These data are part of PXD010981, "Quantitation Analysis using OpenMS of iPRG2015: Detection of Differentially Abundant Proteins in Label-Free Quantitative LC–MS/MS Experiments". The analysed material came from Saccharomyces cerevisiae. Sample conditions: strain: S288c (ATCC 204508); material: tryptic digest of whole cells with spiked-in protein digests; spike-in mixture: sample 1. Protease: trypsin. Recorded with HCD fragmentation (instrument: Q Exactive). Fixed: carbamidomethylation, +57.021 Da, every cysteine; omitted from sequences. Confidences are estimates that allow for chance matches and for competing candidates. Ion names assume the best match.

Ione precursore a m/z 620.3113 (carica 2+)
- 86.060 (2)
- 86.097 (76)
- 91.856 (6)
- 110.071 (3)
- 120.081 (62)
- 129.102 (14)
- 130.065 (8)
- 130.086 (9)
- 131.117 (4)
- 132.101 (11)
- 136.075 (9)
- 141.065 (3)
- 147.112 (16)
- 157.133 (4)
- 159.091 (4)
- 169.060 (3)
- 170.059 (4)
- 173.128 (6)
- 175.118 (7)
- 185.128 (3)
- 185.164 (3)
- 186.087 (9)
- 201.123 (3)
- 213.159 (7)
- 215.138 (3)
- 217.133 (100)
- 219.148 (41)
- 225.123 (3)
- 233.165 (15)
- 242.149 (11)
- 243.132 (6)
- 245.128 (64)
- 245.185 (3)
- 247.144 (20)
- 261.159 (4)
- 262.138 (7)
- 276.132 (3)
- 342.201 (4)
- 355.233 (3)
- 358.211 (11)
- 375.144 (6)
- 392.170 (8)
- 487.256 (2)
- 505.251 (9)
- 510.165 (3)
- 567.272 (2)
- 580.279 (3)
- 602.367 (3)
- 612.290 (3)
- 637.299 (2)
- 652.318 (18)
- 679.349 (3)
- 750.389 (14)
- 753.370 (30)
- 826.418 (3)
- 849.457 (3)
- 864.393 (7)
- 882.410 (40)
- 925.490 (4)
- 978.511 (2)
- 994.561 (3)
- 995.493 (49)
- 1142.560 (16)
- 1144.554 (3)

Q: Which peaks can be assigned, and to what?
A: y1 175.118; y3 392.170; y4 505.251; y5 652.318; y6 753.370; y7 882.410; y8 995.493; y9 1142.560; b2 245.128; b3 358.211; b4 487.256; y3-NH3 375.144; y7-H2O 864.393; a2 217.133; internal LE-CO 215.138; internal LE-H2O 225.123; internal FL-CO 233.165; internal LE 243.132; internal FL 261.159; imm. L/I 86.097; imm. F 120.081

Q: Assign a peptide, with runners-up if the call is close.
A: PFLETFICGR
Certainty: secure
Could also be: -